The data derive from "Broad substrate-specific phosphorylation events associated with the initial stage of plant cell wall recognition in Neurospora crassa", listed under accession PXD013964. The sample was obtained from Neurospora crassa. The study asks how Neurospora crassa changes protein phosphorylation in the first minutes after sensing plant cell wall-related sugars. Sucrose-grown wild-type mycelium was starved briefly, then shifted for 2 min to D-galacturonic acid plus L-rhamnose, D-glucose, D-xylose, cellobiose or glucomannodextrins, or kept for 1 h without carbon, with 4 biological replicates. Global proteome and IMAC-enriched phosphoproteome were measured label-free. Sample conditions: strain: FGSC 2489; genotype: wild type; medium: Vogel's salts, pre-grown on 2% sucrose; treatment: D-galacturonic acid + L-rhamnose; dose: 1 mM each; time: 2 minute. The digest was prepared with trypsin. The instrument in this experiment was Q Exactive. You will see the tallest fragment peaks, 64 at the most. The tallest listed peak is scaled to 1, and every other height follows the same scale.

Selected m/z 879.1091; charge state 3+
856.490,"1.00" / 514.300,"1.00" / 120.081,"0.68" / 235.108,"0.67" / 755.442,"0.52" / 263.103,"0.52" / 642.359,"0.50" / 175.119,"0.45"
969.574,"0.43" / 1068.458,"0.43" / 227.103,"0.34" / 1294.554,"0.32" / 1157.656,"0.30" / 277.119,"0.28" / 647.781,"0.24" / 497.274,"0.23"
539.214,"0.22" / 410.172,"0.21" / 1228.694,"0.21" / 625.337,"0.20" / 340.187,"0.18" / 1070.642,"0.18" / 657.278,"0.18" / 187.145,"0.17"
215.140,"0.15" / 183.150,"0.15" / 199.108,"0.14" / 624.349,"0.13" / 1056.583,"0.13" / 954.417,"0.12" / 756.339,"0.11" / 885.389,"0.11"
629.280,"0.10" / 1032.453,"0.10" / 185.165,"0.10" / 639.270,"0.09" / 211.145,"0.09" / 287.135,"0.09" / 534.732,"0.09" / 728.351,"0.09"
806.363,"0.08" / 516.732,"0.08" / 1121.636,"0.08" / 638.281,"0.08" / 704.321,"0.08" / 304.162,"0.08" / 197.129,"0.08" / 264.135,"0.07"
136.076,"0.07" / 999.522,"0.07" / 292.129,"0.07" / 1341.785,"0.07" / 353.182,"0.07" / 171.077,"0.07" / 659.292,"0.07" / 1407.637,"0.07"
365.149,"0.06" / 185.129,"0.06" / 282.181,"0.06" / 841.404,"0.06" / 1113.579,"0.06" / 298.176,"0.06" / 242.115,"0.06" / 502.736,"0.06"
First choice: DFFEVC[Carbamidomethyl]RNPEIASTLTLQPIER
Confidence: 99%
Not ruled out: n/a
Modified residues: carbamidomethylation on C6; Precursor error: -2.2 ppm; Cleavages seen: 16 of 21; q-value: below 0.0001; Source protein: Uroporphyrinogen decarboxylase (NCU02771, Q7SE23); Position in protein: 77-98; Precursor neutral mass: 2634.305 Da; Order taken from the database: D1-F2, C6-R7, P9-E10, S13-T14, P19-I20
Annotation: 856.490: y7+ | 514.300: y4+ | 120.081: imm F | 235.108: a2+ | 755.442: y6+ | 263.103: b2+ | 642.359: y5+ | 175.119: y1+ | 969.574: y8+ | 1068.458: b8+ | 227.103: internal PE | 1294.554: b10+ | 1157.656: y10+ | 277.119: internal FE | 647.781: b10++ | 497.274: y4-NH3+ | 539.214: b4+ | 410.172: b3+ | 1228.694: y11+ | 625.337: y5-NH3+ | 340.187: internal PEI | 187.145: internal TL-CO | 215.140: internal TL | 183.150: internal PI-CO | 199.108: internal PE-CO | 624.349: y5-H2O+ | 954.417: b7+ | 639.270: b10-NH3++ | 211.145: internal PI | 287.135: y2-NH3+ | 534.732: b8++ | 638.281: b5+ | 704.321: b11++ | 304.162: y2+ | 197.129: internal TL-H2O | 999.522: y17++ | 1341.785: y12+ | 1407.637: b11+ | 185.129: internal IA | 1113.579: y19++